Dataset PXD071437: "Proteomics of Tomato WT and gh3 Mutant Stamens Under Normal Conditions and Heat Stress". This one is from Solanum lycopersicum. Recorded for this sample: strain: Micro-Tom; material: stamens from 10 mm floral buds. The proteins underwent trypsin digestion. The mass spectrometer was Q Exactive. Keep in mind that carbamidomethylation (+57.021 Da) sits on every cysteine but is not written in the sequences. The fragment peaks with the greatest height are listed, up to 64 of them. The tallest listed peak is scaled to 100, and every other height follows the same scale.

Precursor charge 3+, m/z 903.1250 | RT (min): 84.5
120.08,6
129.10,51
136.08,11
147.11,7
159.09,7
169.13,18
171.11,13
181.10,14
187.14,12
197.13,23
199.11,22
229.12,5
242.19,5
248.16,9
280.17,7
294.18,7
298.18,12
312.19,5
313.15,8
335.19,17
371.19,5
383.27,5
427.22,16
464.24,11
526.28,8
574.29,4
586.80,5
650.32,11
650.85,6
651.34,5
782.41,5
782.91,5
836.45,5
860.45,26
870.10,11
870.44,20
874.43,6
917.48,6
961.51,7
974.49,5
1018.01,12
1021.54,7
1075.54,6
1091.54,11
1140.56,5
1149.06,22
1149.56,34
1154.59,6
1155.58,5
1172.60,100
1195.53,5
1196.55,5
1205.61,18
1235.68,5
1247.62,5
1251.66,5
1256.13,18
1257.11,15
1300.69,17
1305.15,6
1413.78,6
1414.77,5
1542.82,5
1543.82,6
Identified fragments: 120.08 = immonium F, 129.10 = y1-H2O, 136.08 = immonium Y, 147.11 = y1, 159.09 = immonium W, 169.13 = a2, 171.11 = int PT-CO, 181.10 = int PT-H2O, 197.13 = b2, 199.11 = int PT, 229.12 = int ID, 242.19 = int LK, 248.16 = y2, 280.17 = b3-H2O, 294.18 = int PTI-H2O, 298.18 = b3, 312.19 = int PTI, 313.15 = int PNT, 335.19 = y3, 371.19 = int QEL, 427.22 = int PTID, 464.24 = y4, 526.28 = b5, 574.29 = int PTIDF, 586.80 = y10++, 650.32 = y5, 650.85 = y11++, 860.45 = y7, 870.10 = y22+++, 870.44 = y22+++ M+1, 874.43 = b8, 917.48 = y15++, 961.51 = y8, 974.49 = y16++, 1018.01 = y17++, 1075.54 = y9, 1091.54 = y18++, 1140.56 = y19-NH3++, 1149.06 = y19++, 1149.56 = y19++ M+1, 1154.59 = y10-H2O, 1155.58 = y10-NH3, 1172.60 = y10, 1205.61 = y20++, 1247.62 = y21-NH3++, 1256.13 = y21++, 1300.69 = y11, 1413.78 = y12, 1542.82 = y13, 1543.82 = y13 M+1
Candidate sequences:
* VPTIDFSNYQELKPNTPLWESTK (prob. 0.99)
Mods: none | Mass error: -0.3 ppm | Share of listed intensity explained: 88% | Bond coverage: 20 of 22 | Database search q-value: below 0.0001 | Residues the ladder does not order: Y9-Q10, P17-L18